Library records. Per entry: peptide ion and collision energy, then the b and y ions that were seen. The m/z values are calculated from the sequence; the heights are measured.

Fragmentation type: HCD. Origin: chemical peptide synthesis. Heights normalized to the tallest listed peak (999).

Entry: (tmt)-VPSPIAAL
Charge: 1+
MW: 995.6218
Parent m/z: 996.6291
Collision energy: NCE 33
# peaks
274.176 / 20 = y3 | 329.239 / 999 = b1 |
426.291 / 70 = b2 | 484.313 / 330 = y5 |
513.323 / 320 = b3 | 571.345 / 40 = y6 |
610.376 / 10 = b4 | 668.398 / 380 = y7 |
723.460 / 220 = b5 | 794.497 / 230 = b6 |
865.534 / 180 = b7
$$$$

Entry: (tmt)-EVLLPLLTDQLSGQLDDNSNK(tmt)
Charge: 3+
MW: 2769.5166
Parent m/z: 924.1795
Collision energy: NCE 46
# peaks
359.213 / 320 = b1 | 376.276 / 170 = y1 |
458.281 / 579 = b2 | 490.319 / 100 = y2 |
571.365 / 929 = b3 | 577.351 / 90 = y3 |
684.449 / 999 = b4 | 691.394 / 80 = y4 |
781.502 / 80 = b5 | 806.421 / 60 = y5 |
894.586 / 190 = b6 | 921.448 / 60 = y6 |
1034.532 / 10 = y7 | 1219.612 / 10 = y9 |
1223.745 / 10 = b9
$$$$

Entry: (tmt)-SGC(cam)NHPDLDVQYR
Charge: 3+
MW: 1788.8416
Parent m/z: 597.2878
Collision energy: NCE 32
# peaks
175.119 / 220 = y1 | 317.202 / 20 = b1 |
338.182 / 30 = y2 | 393.182 / 350 = b5^2 |
466.241 / 50 = y3 | 499.222 / 170 = b7^2 |
503.254 / 470 = y8^2 | 534.254 / 80 = b3 |
555.764 / 50 = b8^2 | 565.309 / 350 = y4 |
571.783 / 40 = y9^2 | 613.277 / 260 = b9^2 |
648.297 / 679 = b4 | 662.811 / 60 = b10^2 |
680.336 / 170 = y5 | 726.841 / 110 = b11^2 |
785.356 / 400 = b5 | 793.420 / 350 = y6 |
908.447 / 280 = y7 | 1005.500 / 999 = y8
$$$$

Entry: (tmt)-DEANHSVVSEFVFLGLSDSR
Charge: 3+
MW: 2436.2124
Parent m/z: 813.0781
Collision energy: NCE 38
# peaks
175.119 / 110 = y1 | 262.151 / 480 = y2 |
345.197 / 90 = b1 | 398.693 / 380 = b5^2 |
442.209 / 999 = b6^2 | 464.210 / 40 = y4 |
474.240 / 100 = b2 | 491.743 / 280 = b7^2 |
541.277 / 190 = b8^2 | 545.277 / 70 = b3 |
584.793 / 80 = b9^2 | 634.315 / 260 = y6 |
635.327 / 80 = y11^2 | 649.315 / 130 = b10^2 |
659.320 / 529 = b4 | 722.849 / 140 = b11^2 |
747.400 / 140 = y7 | 796.379 / 90 = b5 |
894.468 / 280 = y8 | 993.536 / 180 = y9 |
1140.605 / 160 = y10 | 1269.647 / 50 = y11 |
1356.679 / 160 = y12 | 1455.748 / 110 = y13 |
1554.816 / 40 = y14
$$$$

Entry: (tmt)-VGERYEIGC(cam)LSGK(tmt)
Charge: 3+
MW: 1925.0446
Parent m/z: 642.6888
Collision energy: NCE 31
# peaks
329.239 / 158 = b1 | 336.206 / 210 = b4^2 |
376.276 / 237 = y1 | 386.260 / 26 = b2 |
417.737 / 26 = b5^2 | 433.297 / 394 = y2 |
482.258 / 447 = b6^2 | 515.303 / 105 = b3 |
520.329 / 999 = y3 | 538.801 / 105 = b7^2 |
567.311 / 158 = b8^2 | 647.327 / 447 = b9^2 |
703.869 / 289 = b10^2 | 706.382 / 184 = y10^2 |
747.385 / 210 = b11^2 | 770.903 / 53 = y11^2 |
775.895 / 105 = b12^2 | 793.444 / 184 = y5 |
799.414 / 473 = y12^2 | 834.467 / 26 = b5 |
850.465 / 447 = y6 | 963.549 / 289 = y7 |
1076.594 / 79 = b7 | 1092.592 / 79 = y8 |
1133.615 / 53 = b8 | 1255.655 / 79 = y9 |
1293.646 / 26 = b9
$$$$

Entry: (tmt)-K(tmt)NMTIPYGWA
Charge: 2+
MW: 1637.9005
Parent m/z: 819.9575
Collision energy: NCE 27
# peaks
276.134 / 80 = y2 | 333.156 / 60 = y3 |
496.219 / 30 = y4 | 523.825 / 999 = b5^2 |
572.352 / 120 = b6^2 | 587.428 / 40 = b1 |
593.272 / 739 = y5 | 653.883 / 440 = b7^2 |
682.394 / 729 = b8^2 | 701.471 / 20 = b2 |
706.356 / 40 = y6 | 775.434 / 370 = b9^2 |
832.512 / 40 = b3 | 933.559 / 220 = b4 |
1046.643 / 669 = b5 | 1306.759 / 30 = b7 |
1363.781 / 60 = b8
$$$$

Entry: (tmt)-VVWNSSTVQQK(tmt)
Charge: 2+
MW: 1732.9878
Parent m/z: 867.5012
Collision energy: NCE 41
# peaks
329.239 / 999 = b1 | 376.276 / 280 = y1 |
428.307 / 579 = b2 | 504.334 / 190 = y2 |
614.386 / 170 = b3 | 632.393 / 200 = y3 |
728.429 / 140 = b4 | 731.461 / 80 = y4 |
815.461 / 70 = b5 | 832.509 / 40 = y5 |
902.493 / 70 = b6 | 919.541 / 50 = y6 |
1003.541 / 60 = b7 | 1006.573 / 40 = y7 |
1102.609 / 30 = b8 | 1120.616 / 50 = y8 |
1230.668 / 20 = b9 | 1306.695 / 30 = y9
$$$$

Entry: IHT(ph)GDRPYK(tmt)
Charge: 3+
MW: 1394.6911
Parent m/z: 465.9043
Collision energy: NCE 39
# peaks
251.150 / 669 = b2 | 318.700 / 160 = y3^2 |
376.276 / 420 = y1 | 396.750 / 579 = y4^2 |
454.264 / 70 = y5^2 | 482.774 / 999 = y6^2 |
573.281 / 90 = y7^2 | 636.392 / 669 = y3
$$$$

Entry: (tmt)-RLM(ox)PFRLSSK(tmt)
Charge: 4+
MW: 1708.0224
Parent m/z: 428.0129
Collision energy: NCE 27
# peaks
193.639 / 80 = b1^2 | 232.158 / 50 = y2^2 |
275.674 / 20 = y3^2 | 323.699 / 40 = b3^2 |
349.543 / 130 = b6^3 | 355.220 / 110 = y7^3 |
376.276 / 220 = y1 | 386.271 / 10 = b1 |
387.237 / 30 = b7^3 | 416.248 / 40 = b8^3 |
445.259 / 60 = b9^3 | 445.760 / 100 = b5^2 |
463.308 / 300 = y2 | 483.800 / 120 = y6^2 |
523.810 / 20 = b6^2 | 532.327 / 999 = y7^2 |
550.340 / 150 = y3 | 605.844 / 40 = y8^2 |
663.424 / 60 = y4
$$$$

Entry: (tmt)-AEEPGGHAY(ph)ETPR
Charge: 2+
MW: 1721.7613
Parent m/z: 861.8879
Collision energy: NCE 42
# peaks
175.119 / 430 = y1 | 272.172 / 709 = y2 |
301.207 / 599 = b1 | 373.219 / 320 = y3 |
430.250 / 999 = b2 | 454.227 / 490 = b7^2 |
489.746 / 260 = b8^2 | 502.262 / 80 = y4 |
559.292 / 799 = b3 | 582.745 / 30 = y10^2 |
611.261 / 170 = b9^2 | 656.345 / 60 = b4 |
675.782 / 50 = b10^2 | 713.367 / 100 = b5 |
745.292 / 60 = y5 | 770.388 / 430 = b6 |
816.329 / 130 = y6 | 907.447 / 140 = b7 |
953.388 / 60 = y7 | 978.484 / 80 = b8 |
1010.409 / 50 = y8 | 1164.483 / 250 = y10
$$$$